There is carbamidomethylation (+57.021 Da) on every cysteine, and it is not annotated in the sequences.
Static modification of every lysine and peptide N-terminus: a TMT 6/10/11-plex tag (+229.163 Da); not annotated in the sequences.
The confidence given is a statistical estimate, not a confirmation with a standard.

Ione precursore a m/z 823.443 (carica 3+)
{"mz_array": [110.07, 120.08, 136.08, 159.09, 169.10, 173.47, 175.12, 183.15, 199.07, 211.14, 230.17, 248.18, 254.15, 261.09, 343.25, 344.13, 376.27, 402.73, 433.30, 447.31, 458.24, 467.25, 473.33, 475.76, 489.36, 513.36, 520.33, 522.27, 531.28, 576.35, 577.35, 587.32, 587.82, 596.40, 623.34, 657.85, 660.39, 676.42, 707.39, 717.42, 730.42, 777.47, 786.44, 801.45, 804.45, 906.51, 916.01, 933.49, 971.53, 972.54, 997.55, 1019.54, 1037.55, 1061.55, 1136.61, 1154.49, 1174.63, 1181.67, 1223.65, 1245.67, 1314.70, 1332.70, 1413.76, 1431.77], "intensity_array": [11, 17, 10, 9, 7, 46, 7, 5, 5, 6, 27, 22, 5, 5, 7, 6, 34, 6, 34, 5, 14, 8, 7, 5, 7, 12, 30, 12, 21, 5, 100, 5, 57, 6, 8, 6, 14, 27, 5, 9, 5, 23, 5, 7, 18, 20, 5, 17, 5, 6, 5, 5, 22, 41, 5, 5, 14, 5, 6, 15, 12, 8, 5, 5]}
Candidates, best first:
1. IAVM(+15.99)GSEQLASVMETVGSGK - 99%
Mods: oxidation on M4
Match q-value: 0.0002
Protein: methylcrotonoyl-CoA carboxylase (CTHT_0013320, G0S1E6)
Taxon: Chaetomium thermophilum
Neutral mass: 2467.307 Da
Order taken from the database: A2-V3
Fragment matches:
577.35 y4
1061.55 b8
433.30 y2
376.27 y1
520.33 y3
676.42 y5
230.17 whole tag
777.47 y6
1037.55 y8
906.51 y7
804.45 b6
933.49 b7
1245.67 b10
660.39 b4
1174.63 b9
1314.70 b11-H2O
513.36 b3
717.42 b5
1332.70 b11
343.25 b1
596.40 b4-CH4SO
1223.65 y10
1181.67 b10-CH4SO
261.09 internal ME
1019.54 y8-H2O
997.55 b8-CH4SO
786.44 b6-H2O
1413.76 b12-H2O
1431.77 b12
1136.61 y9

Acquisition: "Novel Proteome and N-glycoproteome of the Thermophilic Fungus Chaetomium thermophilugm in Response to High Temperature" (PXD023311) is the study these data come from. organism=Thermochaetoides thermophila. Experimental condition: strain: CGMCC 3.17990; material: mycelium; medium: CCM medium; time: 3 days growth; temperature: 30, 50 and 55 °C mixed in one TMT set; fraction: 15. The sample was digested using trypsin. The instrument was Q Exactive Plus, and the fragmentation method was HCD.